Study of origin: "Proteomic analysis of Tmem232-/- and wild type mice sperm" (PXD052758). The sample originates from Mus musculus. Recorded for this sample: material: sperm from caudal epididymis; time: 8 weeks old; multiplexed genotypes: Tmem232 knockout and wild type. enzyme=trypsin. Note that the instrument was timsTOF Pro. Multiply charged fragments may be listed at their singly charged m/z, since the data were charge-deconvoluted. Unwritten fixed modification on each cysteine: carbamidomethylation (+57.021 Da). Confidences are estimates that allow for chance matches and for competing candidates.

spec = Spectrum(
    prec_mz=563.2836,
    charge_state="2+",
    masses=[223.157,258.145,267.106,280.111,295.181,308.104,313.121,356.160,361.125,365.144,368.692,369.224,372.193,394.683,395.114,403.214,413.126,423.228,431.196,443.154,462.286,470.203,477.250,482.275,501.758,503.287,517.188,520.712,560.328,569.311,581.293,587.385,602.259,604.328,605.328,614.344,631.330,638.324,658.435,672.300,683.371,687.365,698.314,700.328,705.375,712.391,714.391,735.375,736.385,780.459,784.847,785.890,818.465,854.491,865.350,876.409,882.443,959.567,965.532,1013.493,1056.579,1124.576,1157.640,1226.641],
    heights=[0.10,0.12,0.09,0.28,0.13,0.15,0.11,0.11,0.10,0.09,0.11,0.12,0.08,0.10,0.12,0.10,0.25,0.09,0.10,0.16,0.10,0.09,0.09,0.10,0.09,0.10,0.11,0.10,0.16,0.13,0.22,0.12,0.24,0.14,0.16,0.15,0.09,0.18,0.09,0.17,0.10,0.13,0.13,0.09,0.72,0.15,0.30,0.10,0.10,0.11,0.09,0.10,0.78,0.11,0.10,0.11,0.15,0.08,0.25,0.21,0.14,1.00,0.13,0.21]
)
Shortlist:
#1 CFITSELQK	0.99
Mods: only the fixed ones
Intensity explained: 24%
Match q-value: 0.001
Protein match: Spermatogenesis associated 31 subfamily D, member 1C (Spata31d1c, E9QAF1)
Neutral mass: 1124.553 Da
Residues whose order the peaks leave open: S5-K9
Peaks accounted for: 258.145 = y2-NH3+, 280.111 = a2+, 308.104 = b2+, 604.328 = y5+, 687.365 = y6-H2O+, 705.375 = y6+, 818.465 = y7+, 965.532 = y8+